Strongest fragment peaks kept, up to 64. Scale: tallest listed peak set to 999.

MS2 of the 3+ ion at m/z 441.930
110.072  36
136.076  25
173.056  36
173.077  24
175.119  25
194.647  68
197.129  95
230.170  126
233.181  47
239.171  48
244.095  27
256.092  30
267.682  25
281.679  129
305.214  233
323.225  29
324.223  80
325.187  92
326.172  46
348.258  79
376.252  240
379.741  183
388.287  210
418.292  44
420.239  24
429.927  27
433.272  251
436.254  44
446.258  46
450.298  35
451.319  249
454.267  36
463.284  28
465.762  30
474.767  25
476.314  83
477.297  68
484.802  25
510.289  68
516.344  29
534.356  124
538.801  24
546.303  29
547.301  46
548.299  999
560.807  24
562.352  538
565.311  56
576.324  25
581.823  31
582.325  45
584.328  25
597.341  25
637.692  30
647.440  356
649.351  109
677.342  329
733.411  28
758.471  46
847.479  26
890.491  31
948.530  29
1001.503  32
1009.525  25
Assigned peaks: 173.056 = GD internal, 197.129 = LT[-18.0106] internal, 267.682 = y2²⁺, 305.214 = tag ion, 324.223 = y3²⁺, 326.172 = ELT[-18.0106] internal, 348.258 = a1, 376.252 = b1, 379.741 = y4-H2O²⁺, 433.272 = b2, 436.254 = precursor-NH3³⁺, 446.258 = y5²⁺, 451.319 = y1, 465.762 = y6-H2O²⁺, 474.767 = y6²⁺, 516.344 = y2-H2O, 534.356 = y2, 548.299 = b3, 647.440 = y3, 649.351 = a4, 677.342 = b4, 758.471 = y4-H2O, 948.530 = y6
Best hit: [+304.2071]-AGDELT[-18.0106]K[+304.2071] [highly likely, 90%]
Molecular formula: C46[13C]14H100N10[15N]4O18 | Cleavages seen: 6 of 6 | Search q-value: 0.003

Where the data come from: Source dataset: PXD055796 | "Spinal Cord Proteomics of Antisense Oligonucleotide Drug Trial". This one is from Homo sapiens. Sample details: run type: fraction series; material: spinal cord tissue; extract: high-pH reversed-phase peptide fraction; fraction: 62. Protein digestion was performed with trypsin. The spectra come from Orbitrap Astral, and fragmentation was by HCD.